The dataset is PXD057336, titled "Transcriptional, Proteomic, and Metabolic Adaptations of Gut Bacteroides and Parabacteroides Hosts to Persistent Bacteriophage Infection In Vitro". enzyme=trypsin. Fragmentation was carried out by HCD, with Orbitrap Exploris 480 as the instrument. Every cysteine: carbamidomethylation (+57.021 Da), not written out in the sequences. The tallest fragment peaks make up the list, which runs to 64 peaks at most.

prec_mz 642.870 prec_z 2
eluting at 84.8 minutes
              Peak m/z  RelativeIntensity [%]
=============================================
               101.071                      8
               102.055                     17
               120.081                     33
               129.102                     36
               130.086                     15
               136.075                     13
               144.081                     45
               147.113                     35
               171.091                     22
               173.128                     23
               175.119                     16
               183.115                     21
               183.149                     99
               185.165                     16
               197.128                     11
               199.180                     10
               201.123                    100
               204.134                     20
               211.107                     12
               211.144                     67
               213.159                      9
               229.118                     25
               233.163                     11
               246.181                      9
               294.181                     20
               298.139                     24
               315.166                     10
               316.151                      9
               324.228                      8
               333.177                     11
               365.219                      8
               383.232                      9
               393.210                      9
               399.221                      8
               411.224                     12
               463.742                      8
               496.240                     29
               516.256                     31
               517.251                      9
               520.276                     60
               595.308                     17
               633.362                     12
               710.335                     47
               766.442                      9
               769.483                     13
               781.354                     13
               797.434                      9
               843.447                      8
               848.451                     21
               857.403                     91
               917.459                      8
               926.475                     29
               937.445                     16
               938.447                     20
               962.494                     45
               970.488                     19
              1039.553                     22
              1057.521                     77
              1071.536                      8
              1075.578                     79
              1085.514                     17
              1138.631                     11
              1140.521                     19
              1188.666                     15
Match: RLMDPLAELVK (firm, 99%)
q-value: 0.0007; Residues the ladder does not order: R1-D4, P5-A7
Ion assignments:
102.06  imm. E
129.10  y1-H2O
130.09  y1-NH3
147.11  y1
246.18  y2
399.22  b7++
463.74  b8++
516.26  b4
520.28  b9++
595.31  b5-H2O
769.48  y7
797.43  b7
926.48  b8
1039.55  b9
1138.63  b10
Likely co-fragmented peptide: EVSLFDVYEGK (2+), giving y2 204.13, b2 229.12, b3 316.15, y3 333.18, y4 496.24, y6 710.34, y7 857.40, y8 970.49, y9 1057.52